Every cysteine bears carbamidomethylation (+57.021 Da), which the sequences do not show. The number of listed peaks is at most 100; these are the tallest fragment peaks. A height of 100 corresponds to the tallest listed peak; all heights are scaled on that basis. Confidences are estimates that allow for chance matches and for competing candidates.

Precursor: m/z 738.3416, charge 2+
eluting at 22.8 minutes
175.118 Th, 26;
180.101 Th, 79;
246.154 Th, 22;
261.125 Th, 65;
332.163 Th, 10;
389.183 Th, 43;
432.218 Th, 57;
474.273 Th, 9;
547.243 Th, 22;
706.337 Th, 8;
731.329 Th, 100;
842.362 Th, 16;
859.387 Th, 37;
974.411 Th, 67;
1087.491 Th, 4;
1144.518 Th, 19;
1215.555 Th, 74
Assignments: y1 at 175.118; y2 at 246.154; b2 at 261.125; b3 at 332.163; b4 at 389.183; y4 at 432.218; precursor-CH4SO 2+ at 706.337; y8-NH3 at 842.362; y8 at 859.387; y9 at 974.411; y10 at 1087.491; y11 at 1144.518; y12 at 1215.555
Proposed peptide: IM(+15.99)AGLDEPSNGEAR
Match confidence: 0.99
Mods: oxidation on M2 | Formula: C59H98N18O24S | Mass error: -2.4 ppm | Matched intensity: 68% | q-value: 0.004

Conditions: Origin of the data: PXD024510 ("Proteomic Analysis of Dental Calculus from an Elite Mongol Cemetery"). The sample: organism: Homo sapiens; material: dental calculus (archaeological); extract: SP3 protein extraction, trypsin digest. Cleavage enzyme: trypsin. The data come from Q Exactive.